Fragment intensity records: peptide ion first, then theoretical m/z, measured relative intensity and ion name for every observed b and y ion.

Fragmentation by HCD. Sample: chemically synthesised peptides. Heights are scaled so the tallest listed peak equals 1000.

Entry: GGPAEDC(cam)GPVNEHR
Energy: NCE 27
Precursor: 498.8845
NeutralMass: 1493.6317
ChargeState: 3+
mz_array: [115.050, 175.119, 212.103, 278.135, 283.140, 312.178, 376.196, 404.707, 412.183, 441.220, 484.722, 542.235, 555.263, 606.757, 642.275, 654.332, 690.802, 751.385, 808.406]
intensity_array: [95, 95, 286, 95, 143, 143, 191, 143, 48, 143, 429, 524, 524, 858, 1000, 143, 524, 191, 143]
assignment: ["b2", "y1", "b3", "y4^2", "b4", "y2", "y6^2", "y7^2", "b5", "y3", "y8^2", "y9^2", "y4", "y10^2", "y11^2", "y5", "y12^2", "y6", "y7"]

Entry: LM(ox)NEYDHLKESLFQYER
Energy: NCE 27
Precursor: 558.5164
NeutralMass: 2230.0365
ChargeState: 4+
mz_array: [175.119, 234.116, 261.127, 298.145, 304.162, 371.680, 375.170, 460.184, 467.225, 483.921, 497.238, 504.212, 516.726, 546.261, 576.618, 580.774, 588.947, 595.283, 600.306, 619.632, 645.295, 656.848, 657.646, 667.276, 686.316, 688.811, 706.658, 725.378, 742.352, 745.353, 782.303, 782.891, 818.887, 855.436, 864.423, 882.917, 919.361, 928.944, 942.468, 1032.446, 1071.510, 1376.615]
intensity_array: [110, 60, 220, 80, 140, 200, 30, 40, 1000, 60, 60, 50, 10, 100, 50, 20, 130, 900, 30, 20, 60, 40, 390, 10, 10, 110, 380, 30, 310, 170, 30, 20, 90, 20, 70, 30, 10, 10, 20, 20, 20, 20]
assignment: ["y1", "y3^2", "b2", "y4^2", "y2", "y5^2", "b3", "b7^2", "y3", "y11^3", "b12^3", "b4", "b8^2", "b13^3", "y13^3", "b9^2", "b14^3", "y4", "y9^2", "y14^3", "b10^2", "y10^2", "y15^3", "b5", "b16^3", "b11^2", "y16^3", "y11^2", "y5", "b12^2", "b6", "y12^2", "b13^2", "y6", "y13^2", "b14^2", "b7", "y14^2", "y7", "b8", "y8", "b11"]

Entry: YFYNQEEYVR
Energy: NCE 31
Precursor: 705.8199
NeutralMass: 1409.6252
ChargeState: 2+
mz_array: [175.119, 274.187, 311.139, 437.251, 469.222, 474.202, 566.293, 588.245, 624.288, 695.336, 823.394, 937.437, 1100.501]
intensity_array: [210, 80, 520, 150, 30, 50, 190, 40, 50, 330, 270, 630, 1000]
assignment: ["y1", "y2", "b2", "y3", "y7^2", "b3", "y4", "b4", "y9^2", "y5", "y6", "y7", "y8"]

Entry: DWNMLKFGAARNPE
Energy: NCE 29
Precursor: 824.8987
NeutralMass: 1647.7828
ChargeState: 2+
mz_array: [148.060, 245.113, 302.114, 416.156, 495.262, 515.257, 547.197, 551.804, 586.294, 617.324, 645.824, 657.331, 660.281, 674.346, 702.846, 714.353, 751.372, 767.385, 861.421, 935.444, 989.516, 992.466, 1102.600, 1233.641, 1290.641, 1347.684, 1404.684]
intensity_array: [40, 210, 330, 750, 70, 70, 320, 30, 150, 110, 60, 80, 130, 220, 170, 550, 40, 360, 1000, 110, 650, 20, 310, 90, 20, 50, 20]
assignment: ["y1", "y2", "b2", "b3", "y9^2", "y4", "b4", "y10^2", "y5", "y11^2", "b11^2", "y6", "b5", "y12^2", "b12^2", "y7", "b13^2", "y13^2", "y8", "b7", "y9", "b8", "y10", "y11", "b11", "y12", "b12"]

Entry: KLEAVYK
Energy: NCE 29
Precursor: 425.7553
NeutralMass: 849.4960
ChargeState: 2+
mz_array: [147.113, 242.186, 310.176, 371.229, 409.245, 442.266, 480.282, 541.334, 609.324, 704.398, 722.408]
intensity_array: [705, 82, 787, 66, 131, 49, 230, 246, 705, 148, 1000]
assignment: ["y1", "b2", "y2", "b3", "y3", "b4", "y4", "b5", "y5", "b6", "y6"]

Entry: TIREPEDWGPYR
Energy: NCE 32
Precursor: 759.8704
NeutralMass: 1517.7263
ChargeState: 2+
mz_array: [175.119, 215.139, 371.240, 435.235, 492.257, 500.283, 652.805, 678.336, 709.347, 726.378, 793.363, 841.405, 1019.458, 1027.484, 1084.506, 1148.501, 1344.622]
intensity_array: [140, 60, 100, 30, 60, 100, 40, 1000, 20, 60, 70, 770, 230, 40, 100, 90, 20]
assignment: ["y1", "b2", "b3", "y3", "y4", "b4", "y10^2", "y5", "y11^2", "b6", "y6", "b7", "y8", "b8", "b9", "y9", "b11"]

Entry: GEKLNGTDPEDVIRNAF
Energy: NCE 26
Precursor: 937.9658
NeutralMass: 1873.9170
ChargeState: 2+
mz_array: [428.250, 507.267, 542.293, 700.362, 719.420, 815.389, 819.908, 844.934, 855.426, 1060.542, 1156.512, 1175.569, 1333.638, 1447.681, 1560.765]
intensity_array: [267, 133, 133, 133, 200, 533, 67, 200, 400, 1000, 67, 133, 200, 200, 67]
assignment: ["b4", "y4", "b5", "b7", "y6", "b8", "b15^2", "y15^2", "b16^2", "y9", "b11", "y10", "y12", "y13", "y14"]

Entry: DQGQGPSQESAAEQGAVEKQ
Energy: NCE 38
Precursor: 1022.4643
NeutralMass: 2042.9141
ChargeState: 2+
mz_array: [147.076, 244.093, 275.171, 301.114, 404.214, 429.173, 503.282, 574.320, 583.247, 631.341, 670.279, 759.400, 888.442, 959.479, 1030.516, 1117.548, 1246.591]
intensity_array: [60, 1000, 470, 400, 230, 60, 120, 70, 40, 170, 30, 100, 110, 120, 60, 110, 70]
assignment: ["y1", "b2", "y2", "b3", "y3", "b4", "y4", "y5", "b6", "y6", "b7", "y7", "y8", "y9", "y10", "y11", "y12"]

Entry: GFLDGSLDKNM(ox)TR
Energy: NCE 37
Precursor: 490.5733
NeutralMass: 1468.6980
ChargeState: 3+
mz_array: [175.119, 205.097, 276.167, 333.174, 390.687, 423.202, 447.229, 490.745, 519.256, 537.245, 576.769, 577.262, 633.311, 665.340, 780.367, 893.451, 1037.504, 1152.531]
intensity_array: [428, 810, 238, 190, 286, 143, 333, 286, 1000, 762, 905, 524, 476, 714, 952, 238, 143, 95]
assignment: ["y1", "b2", "y2", "y5^2", "y6^2", "y3", "y7^2", "y8^2", "y9^2", "y4", "y10^2", "b6", "y11^2", "y5", "y6", "y7", "y9", "y10"]

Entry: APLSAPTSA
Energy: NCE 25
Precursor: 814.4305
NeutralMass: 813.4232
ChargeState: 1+
mz_array: [169.097, 278.135, 282.181, 369.213, 375.187, 440.250, 446.225, 533.257, 537.303, 638.351, 646.341, 725.383, 743.393]
intensity_array: [30, 20, 60, 140, 1000, 660, 210, 110, 30, 70, 20, 110, 80]
assignment: ["b2", "y3", "b3", "b4", "y4", "b5", "y5", "y6", "b6", "b7", "y7", "b8", "y8"]